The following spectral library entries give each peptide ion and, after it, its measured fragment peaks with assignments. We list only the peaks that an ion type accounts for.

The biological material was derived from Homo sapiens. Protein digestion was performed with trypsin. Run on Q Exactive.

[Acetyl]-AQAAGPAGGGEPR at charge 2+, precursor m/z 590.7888
112.087	6	Imm-R-NH3
114.055	35	b_1
115.087	10	AA-CO internal
141.102	6	PA-CO internal
143.081	10	AA internal
155.081	8	GP internal
158.092	13	y_1-NH3
169.097	4	PA internal
172.108	4	QA-CO internal
175.119	45	y_1
200.103	5	QA internal
214.118	10	a_2
226.118	7	AGP internal
242.113	100	b_2
255.145	25	y_2-NH3
272.171	61	y_2
283.140	6	GPAG internal
296.124	4	b_3-NH3
313.150	44	b_3
384.188	4	b_4
441.209	4	b_5
469.203	6	PAGGGE internal
515.258	3	y_5
572.279	18	y_6
643.315	11	y_7
740.367	27	y_8
780.361	5	b_10
797.388	38	y_9
868.425	20	y_10
939.464	8	y_11
Chance of being right: 0.99

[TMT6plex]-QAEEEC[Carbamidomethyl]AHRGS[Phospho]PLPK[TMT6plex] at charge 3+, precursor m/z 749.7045
110.071	26	Imm-H
112.087	5	Imm-R-NH3
133.043	4	Imm-C(cam)
230.170	73	whole tag
330.233	19	a_1
358.228	32	b_1
376.275	15	y_1
401.269	4	a_2
429.265	9	b_2
473.327	100	y_2
530.312	4	a_3
558.307	15	b_3
586.410	4	y_3
662.299	6	b_9-NH3(2+)
670.812	11	b_9(2+)
683.463	24	y_4
687.348	13	b_4
699.321	4	b_10(2+)
717.043	31	p-H3PO4(3+)
717.377	45	p-H3PO4(3+) 13C
731.891	4	y_11-H3PO4(2+)
733.833	31	b_11-H3PO4(2+)
788.396	3	a_5
809.507	7	y_6-H3PO4
816.390	16	b_5
896.445	5	y_14-H3PO4(2+)
896.944	6	y_14-H3PO4(2+) 13C
948.427	5	a_6
976.420	13	b_6
1019.462	4	a_7
1047.460	13	b_7
Chance of being right: 0.99

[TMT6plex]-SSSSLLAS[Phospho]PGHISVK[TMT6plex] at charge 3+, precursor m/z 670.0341
110.071	100	Imm-H
167.092	9	GH-CO internal
195.087	8	GH internal
223.154	16	HI-CO internal
230.169	36	whole tag
251.149	9	HI internal
289.206	3	a_1
292.139	17	PGH internal
317.201	7	b_1
376.274	48	y_1
404.233	8	b_2
406.762	5	y_5(2+)
463.270	3	a_3
475.342	20	y_2
491.265	8	b_3
492.257	3	PGHIS internal
544.364	4	y_3-H2O
550.302	7	a_4
560.286	21	b_4-H2O
562.374	99	y_3
578.296	27	b_4
618.331	7	b_11-H3PO4(2+)
663.386	11	a_5
673.369	28	b_5-H2O
675.458	50	y_4
691.380	38	b_5
776.466	3	a_6
786.453	9	b_6-H2O
804.463	26	b_6
812.520	5	y_5
857.492	4	b_7-H2O
869.539	7	y_6
875.497	6	b_7
944.522	12	b_8-H3PO4
966.588	6	y_7
1098.595	9	b_10-H3PO4
Chance of being right: 0.99